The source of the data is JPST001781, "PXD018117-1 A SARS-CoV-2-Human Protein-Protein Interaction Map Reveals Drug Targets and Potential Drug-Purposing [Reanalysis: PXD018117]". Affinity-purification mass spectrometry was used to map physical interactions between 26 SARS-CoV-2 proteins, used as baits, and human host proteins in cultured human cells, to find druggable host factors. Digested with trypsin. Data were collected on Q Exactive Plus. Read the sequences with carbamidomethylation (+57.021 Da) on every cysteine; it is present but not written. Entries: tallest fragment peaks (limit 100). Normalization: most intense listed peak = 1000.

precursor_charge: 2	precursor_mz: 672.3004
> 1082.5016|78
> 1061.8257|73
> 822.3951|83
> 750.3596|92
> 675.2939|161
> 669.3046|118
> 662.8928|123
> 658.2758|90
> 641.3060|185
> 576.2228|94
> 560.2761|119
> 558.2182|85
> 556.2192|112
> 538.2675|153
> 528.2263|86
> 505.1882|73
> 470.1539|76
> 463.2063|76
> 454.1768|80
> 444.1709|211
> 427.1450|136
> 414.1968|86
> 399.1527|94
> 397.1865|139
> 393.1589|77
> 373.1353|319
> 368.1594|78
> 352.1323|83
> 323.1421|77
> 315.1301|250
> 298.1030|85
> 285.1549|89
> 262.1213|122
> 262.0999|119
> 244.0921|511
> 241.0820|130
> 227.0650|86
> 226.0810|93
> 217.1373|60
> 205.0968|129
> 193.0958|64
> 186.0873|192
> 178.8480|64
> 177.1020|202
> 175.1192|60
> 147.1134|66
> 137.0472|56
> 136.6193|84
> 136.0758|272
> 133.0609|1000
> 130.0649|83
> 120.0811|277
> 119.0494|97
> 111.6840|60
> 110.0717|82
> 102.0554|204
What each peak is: E immonium (102.06); F immonium (120.08); y1 (133.06); Y immonium (136.08); a2 (177.10); AN internal (186.09); b2 (205.10); y2-18 (244.09); y2 (262.10); b3 (262.12); VAN internal (285.15); ANE internal (315.13); GYM internal (352.13); FGY internal (368.16); y3-18 (373.14); VANE internal (414.20); ANEE internal (444.17); y4 (505.19); a5 (528.23); b5 (556.22); y5-18 (558.22); y5 (576.22); a6 (641.31); y6-17 (658.28); b6 (669.30); y6 (675.29); b7-18 (750.36); b10 (1082.50)
Ranked matches:
1. GFGYMLVANEEN	99%
Modifications: none; Formula: C59H86N14O20S; Calculated monoisotopic mass: 1342.5864 Da; Share of listed intensity explained: 68%; Bonds covered: 8 of 11; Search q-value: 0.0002; Measured neutral mass: 1342.586 Da; Order not fixed by the main ion series: G1-F2, Y4-M5, N9-E10